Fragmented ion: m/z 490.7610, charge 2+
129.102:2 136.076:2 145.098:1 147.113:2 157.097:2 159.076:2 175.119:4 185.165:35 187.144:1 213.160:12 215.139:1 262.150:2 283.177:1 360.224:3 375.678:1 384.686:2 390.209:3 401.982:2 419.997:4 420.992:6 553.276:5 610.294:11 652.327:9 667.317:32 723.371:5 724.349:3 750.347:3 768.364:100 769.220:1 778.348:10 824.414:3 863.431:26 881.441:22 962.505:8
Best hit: VLTGGYQSR
Conf.: high
Elemental formula: C42H69N13O14
Calculated mass: 979.5087 Da
Mass error: -1.3 ppm
Explained intensity: 81%
Cleavages seen: 8 of 8
Explained peaks:
imm(Y): 136.076
TG internal: 159.076
y1: 175.119
a2: 185.165
LT-28 internal: 187.144
b2: 213.160
LT internal: 215.139
y2: 262.150
y7-18^2+: 375.678
y7^2+: 384.686
y3: 390.209
y4: 553.276
y5: 610.294
y6: 667.317
y7-18: 750.347
y7: 768.364
y8-18: 863.431
y8: 881.441

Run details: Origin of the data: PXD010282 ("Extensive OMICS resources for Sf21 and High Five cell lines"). The study covers Spodoptera frugiperda and Trichoplusia ni. Experimental condition: strain: High Five; material: cells; extract: tryptic peptides, high pH reversed-phase prefractionated; method: MaxQuant Andromeda peak list, HCD FTMS. The protein sample was treated with trypsin for digestion. Fragments with a clear isotope pattern were recalculated as singly charged ions.